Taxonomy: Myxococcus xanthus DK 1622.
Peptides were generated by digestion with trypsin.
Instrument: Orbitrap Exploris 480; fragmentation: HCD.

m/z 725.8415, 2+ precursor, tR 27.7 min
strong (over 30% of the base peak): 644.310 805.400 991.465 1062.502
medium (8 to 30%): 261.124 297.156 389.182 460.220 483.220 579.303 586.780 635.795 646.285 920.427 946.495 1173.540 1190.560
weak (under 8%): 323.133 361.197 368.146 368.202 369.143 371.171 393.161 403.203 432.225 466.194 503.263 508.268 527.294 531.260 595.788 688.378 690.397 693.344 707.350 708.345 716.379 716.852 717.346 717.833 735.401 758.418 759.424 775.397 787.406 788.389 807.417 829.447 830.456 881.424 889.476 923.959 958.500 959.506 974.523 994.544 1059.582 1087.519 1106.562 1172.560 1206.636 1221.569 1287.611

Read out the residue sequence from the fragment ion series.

For precursor m/z 725.8415 and charge 2+: neutral mass 1449.668 Da.

y series | from C-terminus | start H2O + H+ (19.018):
y2 361.197: +342.179 = a mass that would fit R + W
y3 508.268: +147.071 = F
y4 579.303: +71.035 = A
y5 708.345: +129.042 = E
y6 805.400: +97.055 = P
y7 920.427: +115.027 = D
y8 991.465: +71.038 = A
y9 1062.502: +71.037 = A
y10 1190.560: +128.058 = Q
y11 1287.611: +97.051 = P
From the end of the y ladder to the whole peptide (MH+): 163.06 = Y

b series (read from the N-terminus; start 1.007, a proton):
b2 261.124: +260.117 = a mass that would fit L/I + M(+15.99), or P + Y
b3 389.182: +128.058 = Q
b4 460.220: +71.038 = A
b5 531.260: +71.040 = A
b6 646.285: +115.025 = D

These singly charged ions give only part of the sequence: YPQAADPEAF[342.179 Da].

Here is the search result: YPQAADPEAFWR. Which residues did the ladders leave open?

342.179: WR, 342.180 by calculation
Whole peptide: calculated 1449.668 Da, measured 1449.668.

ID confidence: 99%
Labelled peaks: 261.12 [b2], 297.16 [internal-PQA], 361.20 [y2], 371.17 [b3-H2O], 389.18 [b3], 403.20 [y6^2+], 432.23 [a4], 460.22 [b4], 483.22 [internal-PQAAD], 503.26 [a5], 508.27 [y3], 531.26 [b5], 579.30 [y4], 586.78 [y10-H2O^2+], 595.79 [y10^2+], 635.80 [y11-NH3^2+], 644.31 [y11^2+], 646.29 [b6], 708.35 [y5], 805.40 [y6], 920.43 [y7], 991.47 [y8], 1062.50 [y9], 1172.56 [y10-H2O], 1173.54 [y10-NH3], 1190.56 [y10], 1287.61 [y11]